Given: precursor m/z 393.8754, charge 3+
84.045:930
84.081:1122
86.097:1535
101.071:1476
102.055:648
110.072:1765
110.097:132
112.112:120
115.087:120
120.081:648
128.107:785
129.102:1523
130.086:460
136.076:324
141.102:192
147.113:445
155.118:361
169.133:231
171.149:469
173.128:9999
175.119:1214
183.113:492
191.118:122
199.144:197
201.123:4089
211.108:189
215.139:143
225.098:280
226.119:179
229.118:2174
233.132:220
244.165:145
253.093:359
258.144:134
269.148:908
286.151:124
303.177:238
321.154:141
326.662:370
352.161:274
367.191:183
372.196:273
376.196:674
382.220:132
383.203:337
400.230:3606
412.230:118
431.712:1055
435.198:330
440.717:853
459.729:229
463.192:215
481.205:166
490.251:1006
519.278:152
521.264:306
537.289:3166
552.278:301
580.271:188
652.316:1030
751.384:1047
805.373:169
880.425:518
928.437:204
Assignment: TVVEVDHPQR
Estimated probability: 0.99
Mods: none | Formula: C50H82N16O17 | Intensity explained: 78% | Bond coverage: 8 of 9 | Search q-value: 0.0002 | Source protein: Envoplakin-like (LOC115575925, A0A671U1W8) | Position in protein: 176-185 | Species: Sparus aurata | Measured neutral mass: 1178.604 Da | Order taken from the database: T1-V2
Fragment ions:
84.045:930 immonium E-18
84.081:1122 ?
86.097:1535 ?
101.071:1476 immonium Q
102.055:648 immonium E
110.072:1765 immonium H
110.097:132 ?
112.112:120 ?
115.087:120 ?
120.081:648 ?
128.107:785 ?
129.102:1523 ?
130.086:460 ?
136.076:324 ?
141.102:192 ?
147.113:445 ?
155.118:361 ?
169.133:231 ?
171.149:469 VV-28 internal
173.128:9999 a2
175.119:1214 y1
183.113:492 b2-18
191.118:122 ?
199.144:197 VV internal
201.123:4089 b2
211.108:189 VE-18 internal
215.139:143 ?
225.098:280 DH-28 internal
226.119:179 PQ internal
229.118:2174 VE internal
233.132:220 ?
244.165:145 ?
253.093:359 DH internal
258.144:134 ?
269.148:908 y4^2+
286.151:124 y2-17
303.177:238 y2
321.154:141 ?
326.662:370 y5^2+
352.161:274 VDH internal
367.191:183 y6-18^2+
372.196:273 ?
376.196:674 y6^2+
382.220:132 y3-18
383.203:337 y3-17
400.230:3606 y3
412.230:118 ?
431.712:1055 y7-18^2+
435.198:330 ?
440.717:853 y7^2+
459.729:229 ?
463.192:215 ?
481.205:166 EVDH internal
490.251:1006 y8^2+
519.278:152 y4-18
521.264:306 ?
537.289:3166 y4
552.278:301 ?
580.271:188 ?
652.316:1030 y5
751.384:1047 y6
805.373:169 ?
880.425:518 y7
928.437:204 ?

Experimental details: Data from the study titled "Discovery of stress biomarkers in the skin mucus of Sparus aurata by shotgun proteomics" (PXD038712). The origin of the sample is Sparus aurata. Sample details: material: skin mucus; treatment: hypoxia. The protease used was trypsin. Data were collected on Q Exactive.